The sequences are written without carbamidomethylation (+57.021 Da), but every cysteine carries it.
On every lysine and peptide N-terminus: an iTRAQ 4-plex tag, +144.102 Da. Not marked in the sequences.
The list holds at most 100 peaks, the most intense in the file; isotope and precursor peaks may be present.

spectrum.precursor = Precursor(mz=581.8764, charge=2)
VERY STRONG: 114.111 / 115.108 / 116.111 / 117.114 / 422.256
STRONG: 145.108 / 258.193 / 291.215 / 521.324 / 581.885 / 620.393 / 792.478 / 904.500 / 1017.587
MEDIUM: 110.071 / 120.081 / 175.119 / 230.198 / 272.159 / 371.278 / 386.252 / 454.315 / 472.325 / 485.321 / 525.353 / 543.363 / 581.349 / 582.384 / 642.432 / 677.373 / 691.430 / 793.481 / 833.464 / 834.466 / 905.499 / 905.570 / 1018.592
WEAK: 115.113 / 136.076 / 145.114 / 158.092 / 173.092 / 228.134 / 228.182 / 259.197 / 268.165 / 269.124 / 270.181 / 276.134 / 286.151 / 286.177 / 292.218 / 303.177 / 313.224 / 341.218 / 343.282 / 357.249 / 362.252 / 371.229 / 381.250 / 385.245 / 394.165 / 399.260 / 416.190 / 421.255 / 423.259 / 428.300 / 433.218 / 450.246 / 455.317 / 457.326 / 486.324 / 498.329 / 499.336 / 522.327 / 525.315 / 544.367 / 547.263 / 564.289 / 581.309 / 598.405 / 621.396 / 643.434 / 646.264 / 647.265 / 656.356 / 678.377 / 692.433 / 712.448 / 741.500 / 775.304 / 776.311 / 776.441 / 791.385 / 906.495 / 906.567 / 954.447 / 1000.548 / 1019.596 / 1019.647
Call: LITAVVMK
Match confidence: 99%
Backbone bonds with an ion: 7 of 7; Taxon: Mus musculus; Residues whose order the peaks leave open: none
Peak labels: 291.22 = y1; 422.26 = y2; 521.32 = y3; 620.39 = y4; 691.43 = y5; 792.48 = y6; 905.57 = y7; 258.19 = b1; 371.28 = b2; 472.33 = b3; 543.36 = b4; 642.43 = b5; 741.50 = b6; 454.32 = b3-H2O; 525.35 = b4-H2O; 230.20 = a1; 343.28 = a2; 173.09 = int(TA); 268.17 = int(ITA-H2O); 270.18 = int(AVV); 272.16 = int(TAV); 286.18 = int(ITA); 371.23 = int(TAVV); 385.25 = int(ITAV); 145.11 = intact tag; 114.11 = reporter; 115.11 = reporter; 115.11 = reporter; 116.11 = reporter; 117.11 = reporter; 259.20 = b1 isotope; 292.22 = y1 isotope; 423.26 = y2 isotope; 455.32 = b3-H2O isotope; 522.33 = y3 isotope; 544.37 = b4 isotope; 621.40 = y4 isotope; 643.43 = b5 isotope; 692.43 = y5 isotope; 793.48 = y6 isotope; 906.57 = y7 isotope

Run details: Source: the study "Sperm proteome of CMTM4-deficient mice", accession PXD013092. Sample origin: Mus musculus. Sample details: material: sperm; itraq mix: Cmtm4 knockout and wild type. Peptides were generated by digestion with trypsin. Acquired on Q Exactive.